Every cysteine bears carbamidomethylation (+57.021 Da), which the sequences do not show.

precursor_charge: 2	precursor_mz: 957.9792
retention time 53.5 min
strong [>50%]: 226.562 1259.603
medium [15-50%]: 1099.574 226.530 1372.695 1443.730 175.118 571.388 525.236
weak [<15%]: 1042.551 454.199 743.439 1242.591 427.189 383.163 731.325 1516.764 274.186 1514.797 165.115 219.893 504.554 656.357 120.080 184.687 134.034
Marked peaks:
m/z 175.12: y1 +R
m/z 274.19: y2 +V
m/z 571.39: y5 +ALI
m/z 743.44: y7 +GD
m/z 1042.55: y11
m/z 1099.57: y12 +G
m/z 1259.60: y13 +C
m/z 1372.70: y14 +L
m/z 1443.73: y15 +A
m/z 1242.59: y13-NH3
m/z 383.16: b6-H2O
m/z 454.20: b7-H2O
m/z 525.24: b8-H2O
Best hit: GGGTGAAALCGGGGQGDALIVR (very likely, 90%)
Bond coverage: 9 of 21 | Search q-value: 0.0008 | Neutral mass: 1913.944 Da | Order taken from the database: G1-A7, G12-Q15, G16-D17, A18-I20

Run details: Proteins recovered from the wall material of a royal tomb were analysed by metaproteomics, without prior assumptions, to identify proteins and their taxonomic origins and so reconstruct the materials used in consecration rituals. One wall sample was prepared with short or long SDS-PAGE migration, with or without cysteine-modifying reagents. Conditions of this sample: material: tomb wall material. Protease used: trypsin. Note that the instrument was Orbitrap Exploris 480.